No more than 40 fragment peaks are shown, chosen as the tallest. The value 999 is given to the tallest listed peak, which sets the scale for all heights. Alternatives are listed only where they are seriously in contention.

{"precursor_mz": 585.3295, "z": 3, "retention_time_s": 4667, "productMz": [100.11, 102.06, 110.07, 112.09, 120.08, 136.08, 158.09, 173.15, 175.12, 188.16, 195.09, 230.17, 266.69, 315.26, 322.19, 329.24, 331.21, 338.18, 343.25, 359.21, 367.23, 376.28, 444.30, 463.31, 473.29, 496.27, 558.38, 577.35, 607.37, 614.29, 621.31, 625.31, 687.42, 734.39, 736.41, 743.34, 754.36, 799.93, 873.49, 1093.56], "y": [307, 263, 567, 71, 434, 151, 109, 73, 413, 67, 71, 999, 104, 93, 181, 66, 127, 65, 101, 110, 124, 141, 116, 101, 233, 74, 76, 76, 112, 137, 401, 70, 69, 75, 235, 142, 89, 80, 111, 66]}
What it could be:
  [TMT6plex]-LTYEIEDEK[TMT6plex]R, probability 99%
Modified residues: a TMT 6/10/11-plex tag on the N-terminus and a TMT 6/10/11-plex tag on K9; Calculated mass: 1752.9664 Da; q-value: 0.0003; Protein match: Desmoplakin (Dsp, E9Q557); Species: Mus musculus; Residues the ladder does not order: I5-D7
What each peak is: y1 175.12, y2²⁺ 266.69, y3²⁺ 331.21, b1 343.25, b2 444.30, b3 607.37, b4 736.41, b7 1093.56, y1-NH3 158.09, a1 315.26, immonium E 102.06, immonium R-NH3 112.09, immonium Y 136.08, intact tag 230.17
Probable co-eluting peptide: [TMT6plex]-VSGLTEGHEYEFR/3 at m/z 584.96, with y2 322.19, b3 473.29, y4 614.29, b5 687.42, y5 743.34, b7 873.49

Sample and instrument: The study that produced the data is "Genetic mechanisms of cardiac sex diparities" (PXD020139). The biological material was derived from Mus musculus. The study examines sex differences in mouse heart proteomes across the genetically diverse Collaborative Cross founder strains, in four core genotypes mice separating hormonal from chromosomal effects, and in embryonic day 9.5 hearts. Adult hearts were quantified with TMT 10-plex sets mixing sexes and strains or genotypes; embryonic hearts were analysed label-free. Sample conditions: material: heart; mixed conditions: sexes and strains or genotypes in one TMT set; fraction: 3. Digestion of the proteins employed trypsin. The instrument in this experiment was Q Exactive HF; ions were fragmented by HCD.